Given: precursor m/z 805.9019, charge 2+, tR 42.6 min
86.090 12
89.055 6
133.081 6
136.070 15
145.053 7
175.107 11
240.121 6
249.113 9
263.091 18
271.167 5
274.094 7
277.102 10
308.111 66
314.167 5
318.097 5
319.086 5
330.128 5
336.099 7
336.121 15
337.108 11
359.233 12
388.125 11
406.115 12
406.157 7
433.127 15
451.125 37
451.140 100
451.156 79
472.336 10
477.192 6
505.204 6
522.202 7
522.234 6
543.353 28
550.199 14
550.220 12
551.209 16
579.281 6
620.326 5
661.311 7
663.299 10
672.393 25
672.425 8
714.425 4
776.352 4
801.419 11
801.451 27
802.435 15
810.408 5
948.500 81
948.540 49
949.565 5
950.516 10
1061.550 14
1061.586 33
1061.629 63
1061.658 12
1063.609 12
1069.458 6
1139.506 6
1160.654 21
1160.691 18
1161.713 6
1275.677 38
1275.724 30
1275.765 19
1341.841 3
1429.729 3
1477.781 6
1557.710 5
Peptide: (+57.02)-DYDVLFEEAIALR
Chance of being right: 0.40
Alternatives: D(+57.02)YDVLFEEAIALR (0.25); something unlisted (0.35)
Annotation (best match):
- EAI internal, 314.167
- EEA internal, 330.128
- b2, 336.121
- y3, 359.233
- FEE internal, 406.157
- b3-H2O, 433.127
- b3, 451.140
- FEEA internal, 477.192
- y5, 543.353
- b4, 550.220
- b5, 663.299
- y6, 672.393
- y7, 801.451
- y8, 948.500
- y9, 1061.586
- b9, 1139.506
- y10, 1160.654
- y11, 1275.677

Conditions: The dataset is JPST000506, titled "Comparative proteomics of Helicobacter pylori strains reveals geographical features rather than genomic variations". Conditions of this sample: organism: Helicobacter pylori. The proteins were cleaved with trypsin.